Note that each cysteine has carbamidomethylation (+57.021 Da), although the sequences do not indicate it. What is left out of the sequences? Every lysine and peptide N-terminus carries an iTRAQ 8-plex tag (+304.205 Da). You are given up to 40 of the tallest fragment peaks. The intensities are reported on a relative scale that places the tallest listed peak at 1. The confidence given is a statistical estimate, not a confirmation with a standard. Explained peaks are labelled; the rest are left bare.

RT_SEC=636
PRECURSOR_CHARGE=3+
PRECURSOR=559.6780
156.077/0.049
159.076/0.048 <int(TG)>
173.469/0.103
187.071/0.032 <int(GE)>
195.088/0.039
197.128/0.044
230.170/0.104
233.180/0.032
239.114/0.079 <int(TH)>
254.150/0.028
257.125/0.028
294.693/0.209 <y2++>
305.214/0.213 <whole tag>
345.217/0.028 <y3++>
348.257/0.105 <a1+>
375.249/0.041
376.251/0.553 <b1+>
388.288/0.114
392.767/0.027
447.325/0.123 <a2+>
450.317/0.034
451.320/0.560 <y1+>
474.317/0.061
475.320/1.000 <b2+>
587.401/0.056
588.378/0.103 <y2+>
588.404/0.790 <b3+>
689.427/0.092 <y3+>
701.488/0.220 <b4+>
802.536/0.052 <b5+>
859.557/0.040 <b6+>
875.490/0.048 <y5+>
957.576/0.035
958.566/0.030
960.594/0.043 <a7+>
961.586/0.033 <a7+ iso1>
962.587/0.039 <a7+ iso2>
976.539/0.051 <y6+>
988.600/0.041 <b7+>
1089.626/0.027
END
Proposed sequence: AVILTGETHK (very high, 99%)
PTMs: only the fixed ones | Formula: C61[13C]14H129N19[15N]2O21 | Monoisotopic mass: 1676.0082 Da | Mass error: +2.3 ppm | Matched intensity: 84% | Protein match: Putative nitroreductase HBN1 (HBN1, Q96VH4) | Protein's organism: Saccharomyces cerevisiae | Order taken from the database: none

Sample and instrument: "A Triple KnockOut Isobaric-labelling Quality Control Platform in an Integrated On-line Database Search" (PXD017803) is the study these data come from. The sample under study is from Saccharomyces cerevisiae. Yeast digests labelled with TMTpro following the SL-TMT protocol; analysed on Orbitrap Fusion/Fusion Lumos by real-time search SPS-MS3 or high-resolution MS2. Cleaved with trypsin. Spectra were acquired by HCD fragmentation.